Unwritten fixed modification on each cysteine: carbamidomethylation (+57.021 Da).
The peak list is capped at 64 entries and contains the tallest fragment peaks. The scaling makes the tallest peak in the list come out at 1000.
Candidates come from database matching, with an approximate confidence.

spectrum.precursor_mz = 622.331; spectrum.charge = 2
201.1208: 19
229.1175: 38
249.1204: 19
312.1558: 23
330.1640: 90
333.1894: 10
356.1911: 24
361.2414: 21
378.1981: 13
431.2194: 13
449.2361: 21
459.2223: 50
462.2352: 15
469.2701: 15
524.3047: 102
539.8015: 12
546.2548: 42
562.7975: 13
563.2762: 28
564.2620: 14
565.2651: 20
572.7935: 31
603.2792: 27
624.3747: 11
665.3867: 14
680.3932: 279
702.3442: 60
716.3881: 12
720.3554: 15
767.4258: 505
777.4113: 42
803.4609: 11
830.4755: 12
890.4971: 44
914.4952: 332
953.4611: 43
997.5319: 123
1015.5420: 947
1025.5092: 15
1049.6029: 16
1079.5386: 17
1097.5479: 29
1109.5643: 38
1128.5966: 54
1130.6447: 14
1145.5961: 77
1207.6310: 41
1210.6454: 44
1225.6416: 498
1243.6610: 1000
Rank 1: VETFSGVYK[hydroxyisobutyryl]K
Certainty: 90%
Chemical formula: C58H90N12O18
Theoretical neutral mass: 1242.6496 Da
Matched intensity: 57%
Bond coverage: 8 of 9
Species: Mus musculus
Precursor neutral mass: 1242.647 Da
Residues the ladder does not order: G6-V7
Fragment matches: 361.2414 y2; 524.3047 y3; 680.3932 y5; 767.4258 y6; 914.4952 y7; 1015.5420 y8; 572.7935 y9^2+; 229.1175 b2; 330.1640 b3; 564.2620 b5; 720.3554 b7; 1097.5479 b9; 449.2361 y7-NH3^2+; 997.5319 y8-H2O; 312.1558 b3-H2O; 459.2223 b4-H2O; 546.2548 b5-H2O; 603.2792 b6-H2O; 702.3442 b7-H2O; 1079.5386 b9-H2O; 201.1208 a2; 249.1204 int. TF; 378.1981 int. YK[hydroxyisobutyryl]

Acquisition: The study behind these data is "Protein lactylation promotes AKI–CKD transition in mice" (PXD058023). The specimen is from Mus musculus. Experimental condition: material: kidney. The proteins were cleaved with trypsin. Measured on timsTOF Pro. The software merged each recognised isotope cluster into one peak at charge 1.